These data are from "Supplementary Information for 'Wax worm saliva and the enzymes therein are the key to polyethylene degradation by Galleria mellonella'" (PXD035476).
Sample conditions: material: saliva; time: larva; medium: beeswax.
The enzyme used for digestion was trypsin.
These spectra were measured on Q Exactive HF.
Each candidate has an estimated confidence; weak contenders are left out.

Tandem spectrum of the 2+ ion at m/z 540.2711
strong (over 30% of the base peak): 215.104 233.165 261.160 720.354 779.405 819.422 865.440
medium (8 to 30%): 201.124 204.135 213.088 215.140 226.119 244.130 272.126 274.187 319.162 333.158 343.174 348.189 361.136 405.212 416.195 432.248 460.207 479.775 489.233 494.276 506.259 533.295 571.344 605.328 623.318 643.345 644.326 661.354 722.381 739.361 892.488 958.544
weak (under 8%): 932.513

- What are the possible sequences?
  DVGFQTIDGK
P(correct): 90%

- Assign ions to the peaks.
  [(204.135, "y2"), (215.104, "b2"), (244.130, "a3"), (272.126, "b3"), (319.162, "y3"), (333.158, "internal-GFQ"), (432.248, "y4"), (533.295, "y5"), (643.345, "y6-H2O"), (644.326, "y6-NH3"), (661.354, "y6"), (865.440, "y8")]

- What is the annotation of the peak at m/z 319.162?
  Peak at m/z 319.162, assigned y3: the last 3 residues (DGK), charge 1+.

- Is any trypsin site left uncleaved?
  Missed cleavages: none.

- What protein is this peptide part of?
  Cytosolic non-specific dipeptidase (LOC113522953, A0ABM3MRE5), residues 111 to 120.